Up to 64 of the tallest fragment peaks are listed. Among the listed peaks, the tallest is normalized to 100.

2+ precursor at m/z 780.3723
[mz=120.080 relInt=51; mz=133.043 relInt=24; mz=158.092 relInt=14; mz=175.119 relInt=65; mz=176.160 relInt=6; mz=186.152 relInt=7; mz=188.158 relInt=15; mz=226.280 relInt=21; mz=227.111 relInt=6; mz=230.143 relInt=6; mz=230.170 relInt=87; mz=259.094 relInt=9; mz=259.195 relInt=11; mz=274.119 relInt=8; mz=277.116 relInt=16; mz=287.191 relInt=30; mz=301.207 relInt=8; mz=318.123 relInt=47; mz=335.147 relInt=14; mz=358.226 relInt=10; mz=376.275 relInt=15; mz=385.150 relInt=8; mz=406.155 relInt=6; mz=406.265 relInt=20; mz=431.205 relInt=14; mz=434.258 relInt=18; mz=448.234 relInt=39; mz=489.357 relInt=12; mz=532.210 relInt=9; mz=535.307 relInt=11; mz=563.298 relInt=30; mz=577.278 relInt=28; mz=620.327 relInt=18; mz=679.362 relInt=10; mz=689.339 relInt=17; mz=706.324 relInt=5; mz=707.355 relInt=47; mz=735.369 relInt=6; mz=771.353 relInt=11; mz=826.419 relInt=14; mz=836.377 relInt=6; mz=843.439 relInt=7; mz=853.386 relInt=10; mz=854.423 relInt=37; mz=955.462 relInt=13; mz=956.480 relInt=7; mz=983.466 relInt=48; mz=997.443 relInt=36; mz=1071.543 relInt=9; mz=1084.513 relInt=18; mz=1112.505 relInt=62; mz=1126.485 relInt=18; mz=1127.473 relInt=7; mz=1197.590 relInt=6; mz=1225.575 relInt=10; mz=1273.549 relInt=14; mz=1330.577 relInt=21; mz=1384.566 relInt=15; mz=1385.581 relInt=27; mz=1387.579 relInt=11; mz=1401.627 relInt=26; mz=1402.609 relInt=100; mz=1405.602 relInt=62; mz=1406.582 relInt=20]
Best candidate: (+229.16)-GFEGSFEELC(+57.02)R
Reliability: confident
Modified residues: a TMT 6/10/11-plex tag on the N-terminus and carbamidomethylation on C10
Theoretical neutral mass: 1558.7289 Da
Matched intensity: 66%
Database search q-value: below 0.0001
Protein: Long-chain-fatty-acid--CoA ligase 1 (ACSL1, P33121)
Organism: Homo sapiens
Neutral mass: 1558.730 Da
Order not shown by the fragments: none
Marked peaks:
ion	m/z
y1	175.119
y2	335.147
y3	448.234
y4	577.278
y5	706.324
y6	853.386
y8	997.443
y9	1126.485
y10	1273.549
b1	287.191
b2	434.258
b3	563.298
b4	620.327
b5	707.355
b6	854.423
b7	983.466
b8	1112.505
b9	1225.575
y1-NH3	158.092
y2-NH3	318.123
y3-NH3	431.205
b5-H2O	689.339
a1	259.195
a2	406.265
a3	535.307
a5	679.362
a8	1084.513
a9	1197.590
precursor-H2O++	771.353
internal-EE	259.094
internal-LC(+57.02)	274.119
internal-FE	277.116
internal-EELC(+57.02)	532.210
imm(F)	120.080
imm(C(cam))	133.043
cleaved tag	230.170

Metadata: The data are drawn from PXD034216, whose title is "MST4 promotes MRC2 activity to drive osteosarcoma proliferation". The sample was sourced from Homo sapiens. The sample: strain: SaOS-2; material: osteosarcoma cells; tmt mix: MST4 overexpression and empty vector control, three replicates each. Peptides were generated by digestion with trypsin. Tandem mass spectra were obtained on Orbitrap Fusion by means of HCD fragmentation.